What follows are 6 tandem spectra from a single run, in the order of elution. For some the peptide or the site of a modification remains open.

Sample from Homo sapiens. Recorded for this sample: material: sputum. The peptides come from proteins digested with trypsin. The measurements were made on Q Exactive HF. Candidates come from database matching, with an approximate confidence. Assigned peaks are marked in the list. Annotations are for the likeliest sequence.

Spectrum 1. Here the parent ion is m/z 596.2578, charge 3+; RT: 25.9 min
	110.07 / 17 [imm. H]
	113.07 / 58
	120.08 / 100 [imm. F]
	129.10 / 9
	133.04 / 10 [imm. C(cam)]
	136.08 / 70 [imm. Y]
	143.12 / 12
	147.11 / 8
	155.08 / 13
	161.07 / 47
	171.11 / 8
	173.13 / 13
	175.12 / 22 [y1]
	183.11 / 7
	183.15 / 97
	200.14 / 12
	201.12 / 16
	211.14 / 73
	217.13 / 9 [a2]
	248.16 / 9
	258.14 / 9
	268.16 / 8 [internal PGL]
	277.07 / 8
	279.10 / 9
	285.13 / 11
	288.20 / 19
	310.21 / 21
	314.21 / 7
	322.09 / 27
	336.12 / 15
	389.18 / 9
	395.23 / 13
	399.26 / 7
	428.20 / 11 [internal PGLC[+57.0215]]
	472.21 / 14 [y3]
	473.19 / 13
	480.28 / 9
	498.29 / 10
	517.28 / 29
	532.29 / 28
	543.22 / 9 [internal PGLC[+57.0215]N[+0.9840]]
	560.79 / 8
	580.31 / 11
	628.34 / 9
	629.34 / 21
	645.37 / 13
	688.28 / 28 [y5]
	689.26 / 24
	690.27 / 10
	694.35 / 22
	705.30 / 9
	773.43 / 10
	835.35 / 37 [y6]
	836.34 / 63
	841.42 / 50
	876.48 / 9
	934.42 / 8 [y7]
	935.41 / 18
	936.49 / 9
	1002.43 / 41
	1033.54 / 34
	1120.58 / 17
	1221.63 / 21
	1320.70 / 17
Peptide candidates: {"FPGLC[+57.0215]N[+0.9840]YVFSEHC[+57.0215]R": "about even, 50%"}
Measured neutral mass: 1785.752 Da

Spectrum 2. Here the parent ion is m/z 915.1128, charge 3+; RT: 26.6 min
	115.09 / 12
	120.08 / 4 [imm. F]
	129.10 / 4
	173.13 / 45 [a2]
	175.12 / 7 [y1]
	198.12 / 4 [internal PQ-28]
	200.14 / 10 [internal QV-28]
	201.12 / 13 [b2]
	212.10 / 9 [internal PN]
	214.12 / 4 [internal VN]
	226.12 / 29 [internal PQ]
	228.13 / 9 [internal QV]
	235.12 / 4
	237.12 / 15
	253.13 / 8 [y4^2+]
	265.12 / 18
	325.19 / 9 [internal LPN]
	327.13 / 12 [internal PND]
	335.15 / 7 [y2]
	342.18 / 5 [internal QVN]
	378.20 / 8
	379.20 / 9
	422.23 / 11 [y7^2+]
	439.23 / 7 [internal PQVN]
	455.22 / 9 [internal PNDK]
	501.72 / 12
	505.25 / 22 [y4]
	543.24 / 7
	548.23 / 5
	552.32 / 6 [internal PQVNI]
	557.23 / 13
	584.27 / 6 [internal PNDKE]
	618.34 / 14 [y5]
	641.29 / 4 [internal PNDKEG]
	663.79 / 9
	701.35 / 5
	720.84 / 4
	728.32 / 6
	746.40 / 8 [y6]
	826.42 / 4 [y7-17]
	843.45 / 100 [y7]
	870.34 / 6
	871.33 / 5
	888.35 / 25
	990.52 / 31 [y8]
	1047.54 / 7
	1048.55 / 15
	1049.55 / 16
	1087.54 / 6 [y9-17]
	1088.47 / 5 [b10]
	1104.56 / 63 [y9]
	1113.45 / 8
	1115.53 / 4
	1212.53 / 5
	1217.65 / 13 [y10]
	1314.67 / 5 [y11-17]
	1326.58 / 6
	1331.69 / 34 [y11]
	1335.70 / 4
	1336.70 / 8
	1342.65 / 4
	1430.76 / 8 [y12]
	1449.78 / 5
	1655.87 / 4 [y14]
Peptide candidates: {"SLPNDKEGSC[+57.0215]PQVNINFPQLGLC[+57.0215]R": "almost certain, 99%"}
Matched intensity: 69% | Backbone bonds with an ion: 13 of 23 | Measured neutral mass: 2742.317 Da | Order taken from the database: S1-L2, P3-C10, P11-Q12, G21-L22

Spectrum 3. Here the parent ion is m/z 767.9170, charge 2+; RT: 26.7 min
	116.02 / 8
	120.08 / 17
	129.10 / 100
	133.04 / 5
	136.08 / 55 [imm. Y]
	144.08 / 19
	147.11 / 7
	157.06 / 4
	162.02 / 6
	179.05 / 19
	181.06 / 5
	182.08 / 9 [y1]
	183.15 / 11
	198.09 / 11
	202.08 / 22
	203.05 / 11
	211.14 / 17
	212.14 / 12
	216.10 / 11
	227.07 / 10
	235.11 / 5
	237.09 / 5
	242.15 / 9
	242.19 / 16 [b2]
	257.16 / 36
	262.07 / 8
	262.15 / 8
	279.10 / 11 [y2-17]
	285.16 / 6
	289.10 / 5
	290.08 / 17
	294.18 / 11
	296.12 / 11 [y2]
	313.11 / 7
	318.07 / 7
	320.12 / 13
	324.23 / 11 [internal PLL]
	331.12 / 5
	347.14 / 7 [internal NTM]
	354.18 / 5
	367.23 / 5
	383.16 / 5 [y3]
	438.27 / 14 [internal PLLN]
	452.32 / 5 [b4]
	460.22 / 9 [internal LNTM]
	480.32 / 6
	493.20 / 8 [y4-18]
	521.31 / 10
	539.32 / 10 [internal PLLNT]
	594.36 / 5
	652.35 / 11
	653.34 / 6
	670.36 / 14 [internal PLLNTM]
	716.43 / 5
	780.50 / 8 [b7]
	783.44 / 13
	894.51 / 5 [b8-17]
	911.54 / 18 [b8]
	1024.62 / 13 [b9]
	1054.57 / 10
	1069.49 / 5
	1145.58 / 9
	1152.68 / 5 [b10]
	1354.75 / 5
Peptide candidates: {"LKPLLNTMIQSNY": "almost certain, 99%"}
Matched intensity: 30% | Backbone bonds with an ion: 8 of 12 | Measured neutral mass: 1533.819 Da | Order taken from the database: L1-K2, P3-L4, L5-T7

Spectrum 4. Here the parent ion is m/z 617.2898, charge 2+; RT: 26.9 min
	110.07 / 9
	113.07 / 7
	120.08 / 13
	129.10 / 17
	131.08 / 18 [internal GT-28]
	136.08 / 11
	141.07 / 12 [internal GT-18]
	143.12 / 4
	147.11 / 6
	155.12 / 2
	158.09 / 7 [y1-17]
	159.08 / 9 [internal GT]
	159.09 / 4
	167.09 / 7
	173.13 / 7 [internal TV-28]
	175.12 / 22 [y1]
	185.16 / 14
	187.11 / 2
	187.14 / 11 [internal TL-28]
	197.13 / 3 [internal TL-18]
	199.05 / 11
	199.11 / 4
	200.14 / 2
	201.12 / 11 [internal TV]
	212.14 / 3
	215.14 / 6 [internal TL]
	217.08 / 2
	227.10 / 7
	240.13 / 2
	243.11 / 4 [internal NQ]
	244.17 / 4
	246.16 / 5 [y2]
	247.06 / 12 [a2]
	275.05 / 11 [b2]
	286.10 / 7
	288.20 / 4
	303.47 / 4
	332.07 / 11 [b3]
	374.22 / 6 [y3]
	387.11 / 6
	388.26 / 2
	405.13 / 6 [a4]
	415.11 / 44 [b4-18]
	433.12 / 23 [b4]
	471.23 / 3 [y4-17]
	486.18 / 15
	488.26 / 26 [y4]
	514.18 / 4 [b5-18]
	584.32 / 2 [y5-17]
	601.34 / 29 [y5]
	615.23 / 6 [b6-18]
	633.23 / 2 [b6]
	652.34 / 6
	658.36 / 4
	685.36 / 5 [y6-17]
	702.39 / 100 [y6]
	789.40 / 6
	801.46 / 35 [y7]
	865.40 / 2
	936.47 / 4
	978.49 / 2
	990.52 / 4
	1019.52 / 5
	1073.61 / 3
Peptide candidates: {"C[+39.9949]MGTVTLNQAR": "more likely than not, 75%"}
Measured neutral mass: 1232.565 Da

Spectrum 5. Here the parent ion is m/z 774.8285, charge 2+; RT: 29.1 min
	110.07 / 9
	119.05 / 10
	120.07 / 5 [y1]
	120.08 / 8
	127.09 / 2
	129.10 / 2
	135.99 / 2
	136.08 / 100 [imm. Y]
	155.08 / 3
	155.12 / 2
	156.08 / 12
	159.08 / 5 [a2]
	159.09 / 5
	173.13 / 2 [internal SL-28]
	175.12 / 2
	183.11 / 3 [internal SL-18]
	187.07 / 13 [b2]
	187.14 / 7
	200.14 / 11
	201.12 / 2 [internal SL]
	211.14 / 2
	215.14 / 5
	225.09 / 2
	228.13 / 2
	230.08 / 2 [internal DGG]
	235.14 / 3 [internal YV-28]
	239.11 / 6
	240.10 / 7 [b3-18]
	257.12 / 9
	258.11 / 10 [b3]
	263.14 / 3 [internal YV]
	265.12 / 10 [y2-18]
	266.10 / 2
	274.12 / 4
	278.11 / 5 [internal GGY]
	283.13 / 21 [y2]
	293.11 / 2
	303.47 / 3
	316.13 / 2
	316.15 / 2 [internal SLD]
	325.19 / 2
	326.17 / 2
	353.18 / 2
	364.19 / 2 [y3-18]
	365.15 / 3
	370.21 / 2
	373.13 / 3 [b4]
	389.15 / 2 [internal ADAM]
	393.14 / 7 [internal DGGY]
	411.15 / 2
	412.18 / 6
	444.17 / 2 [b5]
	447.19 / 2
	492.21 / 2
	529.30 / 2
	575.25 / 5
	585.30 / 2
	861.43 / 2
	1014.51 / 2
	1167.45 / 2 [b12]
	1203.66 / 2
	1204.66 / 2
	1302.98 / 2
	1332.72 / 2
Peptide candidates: {"GEADAMSLDGGYVYT": "almost certain, 99%"}
Matched intensity: 58% | Backbone bonds with an ion: 7 of 14 | Measured neutral mass: 1547.642 Da | Order taken from the database: G1-E2, M6-Y12

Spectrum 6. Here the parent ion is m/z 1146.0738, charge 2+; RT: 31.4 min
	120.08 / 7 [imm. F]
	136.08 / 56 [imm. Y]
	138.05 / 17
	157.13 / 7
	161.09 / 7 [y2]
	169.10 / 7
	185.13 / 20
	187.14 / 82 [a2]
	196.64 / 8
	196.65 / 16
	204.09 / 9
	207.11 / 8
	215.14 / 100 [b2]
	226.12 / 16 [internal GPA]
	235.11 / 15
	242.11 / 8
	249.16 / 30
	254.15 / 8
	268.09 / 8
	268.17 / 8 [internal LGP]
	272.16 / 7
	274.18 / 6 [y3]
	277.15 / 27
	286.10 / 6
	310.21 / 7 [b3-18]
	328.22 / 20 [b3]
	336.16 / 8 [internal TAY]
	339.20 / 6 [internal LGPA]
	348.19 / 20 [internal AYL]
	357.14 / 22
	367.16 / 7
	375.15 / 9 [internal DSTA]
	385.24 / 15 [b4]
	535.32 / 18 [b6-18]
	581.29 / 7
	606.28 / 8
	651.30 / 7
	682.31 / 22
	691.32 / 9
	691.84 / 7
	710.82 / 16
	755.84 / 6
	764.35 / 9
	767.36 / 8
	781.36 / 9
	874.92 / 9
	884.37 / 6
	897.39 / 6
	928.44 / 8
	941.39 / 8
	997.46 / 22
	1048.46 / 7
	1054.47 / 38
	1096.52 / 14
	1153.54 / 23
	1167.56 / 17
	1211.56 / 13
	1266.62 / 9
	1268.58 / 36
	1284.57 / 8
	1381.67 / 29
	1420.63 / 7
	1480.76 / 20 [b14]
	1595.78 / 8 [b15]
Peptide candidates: {"TLLGPAFAEC[+57.0215]HALVDSTAYLAA": "highly likely, 85%"}
Matched intensity: 41% | Backbone bonds with an ion: 7 of 21 | Measured neutral mass: 2290.133 Da | Order taken from the database: T1-L2, P5-V14, S16-Y19